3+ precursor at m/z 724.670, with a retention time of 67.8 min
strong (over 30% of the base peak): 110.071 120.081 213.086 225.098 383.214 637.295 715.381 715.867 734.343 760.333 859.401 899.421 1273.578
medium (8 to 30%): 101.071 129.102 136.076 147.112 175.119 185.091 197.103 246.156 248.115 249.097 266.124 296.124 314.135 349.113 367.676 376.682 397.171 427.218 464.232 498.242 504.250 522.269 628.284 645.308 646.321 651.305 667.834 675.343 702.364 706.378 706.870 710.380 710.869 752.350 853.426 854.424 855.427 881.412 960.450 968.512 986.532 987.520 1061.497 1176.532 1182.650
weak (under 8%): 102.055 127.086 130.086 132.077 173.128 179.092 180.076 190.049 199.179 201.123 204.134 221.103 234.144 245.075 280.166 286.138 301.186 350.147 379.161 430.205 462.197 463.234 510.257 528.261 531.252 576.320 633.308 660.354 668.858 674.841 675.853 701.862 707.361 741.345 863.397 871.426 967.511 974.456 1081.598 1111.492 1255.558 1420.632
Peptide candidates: {"HSPTVETFPDTTVDFDHAR": "near certain, 99%"}
PTMs: none
Molecular formula: C95H138N26O33
Share of listed intensity explained: 61%
Bond coverage: 15 of 18
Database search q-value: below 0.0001
Neutral mass: 2170.988 Da
Interpreted peaks:
mz,ion
102.055,immonium E
110.071,immonium H
120.081,immonium F
173.128,internal TV-CO
175.119,y1
185.091,internal SP
197.103,a2
201.123,internal TV
213.086,internal PD
225.098,b2
246.156,y2
286.138,internal SPT
296.124,internal PDT-H2O
314.135,internal PDT
367.676,b7-H2O^2
376.682,b7^2
383.214,y3
427.218,internal PTVE
430.205,y7^2
498.242,y4
504.250,b5-H2O
522.269,b5
528.261,internal PTVET
531.252,y9^2
628.284,y5-NH3
637.295,y11^2
645.308,y5
651.305,b6
734.343,b7-H2O
752.350,b7
760.333,y6
859.401,y7
871.426,a8
881.412,b8-H2O
899.421,b8
960.450,y8
974.456,y17^2
1061.497,y9
1111.492,b10
1176.532,y10
1255.558,y11-H2O
1273.578,y11
1420.632,y12

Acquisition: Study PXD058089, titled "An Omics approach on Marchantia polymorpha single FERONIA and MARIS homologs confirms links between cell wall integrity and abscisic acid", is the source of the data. Sample from Marchantia polymorpha. Thalli with rhizoids ground, urea/DTT extraction, chloroform-methanol precipitation, trypsin digest; pooled library SCX StageTip fractionation; EASY-nLC 1200 C18 nanoLC, Q Exactive Plus, data-dependent Top15 HCD. Sample conditions: run type: fraction series; material: thallus with rhizoids; pooled conditions: Tak-1, Tak-2, Mpfer-1, Mpmri-1; extract: strong cation exchange fractionation; fraction: SCX fraction 8. Proteolysis: trypsin. The fragmentation method was HCD, and the measurements were made on Q Exactive Plus.